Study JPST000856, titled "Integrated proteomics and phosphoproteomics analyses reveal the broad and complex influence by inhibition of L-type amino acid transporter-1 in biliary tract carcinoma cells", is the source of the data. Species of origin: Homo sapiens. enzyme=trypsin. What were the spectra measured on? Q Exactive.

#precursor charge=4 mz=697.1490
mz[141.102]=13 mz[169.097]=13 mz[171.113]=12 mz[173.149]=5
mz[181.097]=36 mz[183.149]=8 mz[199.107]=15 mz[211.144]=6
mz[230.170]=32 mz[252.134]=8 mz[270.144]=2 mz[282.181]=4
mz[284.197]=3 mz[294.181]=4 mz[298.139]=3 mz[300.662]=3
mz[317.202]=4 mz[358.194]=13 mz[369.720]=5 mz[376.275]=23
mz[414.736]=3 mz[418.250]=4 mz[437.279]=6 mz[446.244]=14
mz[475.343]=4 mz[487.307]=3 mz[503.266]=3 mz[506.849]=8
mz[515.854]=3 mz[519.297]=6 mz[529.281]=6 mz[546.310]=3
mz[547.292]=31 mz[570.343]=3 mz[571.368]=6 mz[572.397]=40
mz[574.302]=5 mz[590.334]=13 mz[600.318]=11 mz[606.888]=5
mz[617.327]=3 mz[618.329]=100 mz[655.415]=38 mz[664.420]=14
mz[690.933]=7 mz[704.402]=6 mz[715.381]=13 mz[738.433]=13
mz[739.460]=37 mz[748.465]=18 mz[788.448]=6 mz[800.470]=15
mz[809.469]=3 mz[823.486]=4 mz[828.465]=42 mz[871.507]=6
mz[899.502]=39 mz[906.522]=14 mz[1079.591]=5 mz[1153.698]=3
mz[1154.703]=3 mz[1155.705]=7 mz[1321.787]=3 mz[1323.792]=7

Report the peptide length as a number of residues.
It has 20 residues.

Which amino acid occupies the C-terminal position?
Lysine, written K.

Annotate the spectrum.
376.28 -> y1 +K[TMT6plex] | 475.34 -> y2 +V | 572.40 -> y3 +P | 704.40 -> y8 2+ | 788.45 -> y10 2+ +PA | 317.20 -> b1 +[TMT6plex]-S | 446.24 -> b2 +E | 547.29 -> b3 +T | 618.33 -> b4 +A | 715.38 -> b5 +P | 828.47 -> b6 +L | 899.50 -> b7 +A | 506.85 -> y5-H3PO4 2+ | 571.37 -> y6-H3PO4 2+ | 606.89 -> y7-H3PO4 2+ | 655.42 -> y8-H3PO4 2+ | 690.93 -> y9-H3PO4 2+ | 739.46 -> y10-H3PO4 2+ | 529.28 -> b3-H2O | 600.32 -> b4-H2O | 1079.59 -> b9-H2O | 418.25 -> a2 | 519.30 -> a3 | 590.33 -> a4 | 800.47 -> a6 | 871.51 -> a7 | 141.10 -> int AP-CO | 169.10 -> int AP | 171.11 -> int PT-CO | 181.10 -> int PT-H2O | 183.15 -> int PL-CO | 199.11 -> int PT | 211.14 -> int PL | 252.13 -> int TAP-H2O | 270.14 -> int TAP | 282.18 -> int APL | 298.14 -> int PAE | 487.31 -> int EK[TMT6plex] | 823.49 -> int PAPAEK[TMT6plex] | 230.17 -> cleaved tag

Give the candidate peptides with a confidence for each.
{"[TMT6plex]-SETAPLAPTIPAPAEK[TMT6plex]T[Phospho]PVK[TMT6plex]": 0.99}

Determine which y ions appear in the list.
y1, y2, y3, y8 and y10.

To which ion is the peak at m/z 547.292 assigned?
The identity of the m/z 547.292 peak is b3: the first 3 residues (SET), charge 1+.

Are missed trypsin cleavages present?
1 altogether: after K16.